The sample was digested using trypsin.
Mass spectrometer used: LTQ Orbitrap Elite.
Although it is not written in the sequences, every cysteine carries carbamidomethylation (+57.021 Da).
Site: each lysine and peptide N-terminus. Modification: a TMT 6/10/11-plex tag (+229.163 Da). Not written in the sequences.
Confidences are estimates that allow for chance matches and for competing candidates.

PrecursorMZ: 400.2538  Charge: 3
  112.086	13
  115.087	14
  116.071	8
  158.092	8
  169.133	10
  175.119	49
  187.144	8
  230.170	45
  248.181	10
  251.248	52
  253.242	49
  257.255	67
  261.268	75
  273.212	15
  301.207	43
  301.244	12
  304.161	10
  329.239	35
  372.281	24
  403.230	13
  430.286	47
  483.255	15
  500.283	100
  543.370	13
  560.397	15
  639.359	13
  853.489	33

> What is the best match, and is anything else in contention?
VTLRPVER
How sure: confident

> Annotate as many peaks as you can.
175.119: y1
304.161: y2
403.230: y3
500.283: y4
329.239: b1
430.286: b2
543.370: b3
158.092: y1-NH3
483.255: y4-NH3
639.359: y5-NH3
853.489: y7-NH3
301.244: a1
112.086: imm. R-NH3
230.170: cleaved tag